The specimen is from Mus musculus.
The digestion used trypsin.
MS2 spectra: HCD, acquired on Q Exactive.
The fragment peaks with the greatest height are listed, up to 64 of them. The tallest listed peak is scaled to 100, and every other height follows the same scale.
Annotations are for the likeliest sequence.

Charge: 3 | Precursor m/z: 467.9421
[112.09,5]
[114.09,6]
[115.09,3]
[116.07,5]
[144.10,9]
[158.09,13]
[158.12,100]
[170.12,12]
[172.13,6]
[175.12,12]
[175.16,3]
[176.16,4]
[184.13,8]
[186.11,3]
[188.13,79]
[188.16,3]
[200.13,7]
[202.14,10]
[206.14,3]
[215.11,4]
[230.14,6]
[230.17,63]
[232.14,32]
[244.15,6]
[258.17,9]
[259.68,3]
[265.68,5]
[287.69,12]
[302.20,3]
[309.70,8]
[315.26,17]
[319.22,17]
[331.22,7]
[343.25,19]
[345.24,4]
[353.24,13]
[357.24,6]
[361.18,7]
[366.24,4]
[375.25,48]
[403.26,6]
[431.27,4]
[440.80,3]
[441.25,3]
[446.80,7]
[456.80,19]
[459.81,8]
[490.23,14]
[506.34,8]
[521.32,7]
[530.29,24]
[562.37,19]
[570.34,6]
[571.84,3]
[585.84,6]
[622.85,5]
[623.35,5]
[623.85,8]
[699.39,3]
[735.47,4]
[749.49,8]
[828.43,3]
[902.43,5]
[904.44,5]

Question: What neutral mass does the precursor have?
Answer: The calculation (m/z − 1.00728) × 3 returns 1400.804 Da.

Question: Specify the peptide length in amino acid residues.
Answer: Residue count: 8.

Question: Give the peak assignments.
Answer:
175.12  y1 +R
232.14  y2 +G
361.18  y3 +E
490.23  y4 +E
530.29  y7²⁺ +PK(+229.16)D
343.25  b1 +(+229.16)-I
456.80  b4²⁺ +PK(+229.16)D
521.32  b5²⁺ +E
585.84  b6²⁺ +E
158.09  y1-NH3
215.11  y2-NH3
315.26  a1
570.34  int(PK(+229.16)D)
699.39  int(PK(+229.16)DE)
828.43  int(PK(+229.16)DEE)
112.09  immonium R-NH3
230.17  tag ion

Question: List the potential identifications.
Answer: (+229.16)-IPK(+229.16)DEEGR
Confidence: 0.99

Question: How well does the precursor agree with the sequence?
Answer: m/z (calc) = 467.9416; error = +1.1 ppm.

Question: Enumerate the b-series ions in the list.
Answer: b1, b4, b5 and b6.

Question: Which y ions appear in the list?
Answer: y1, y2, y3, y4 and y7.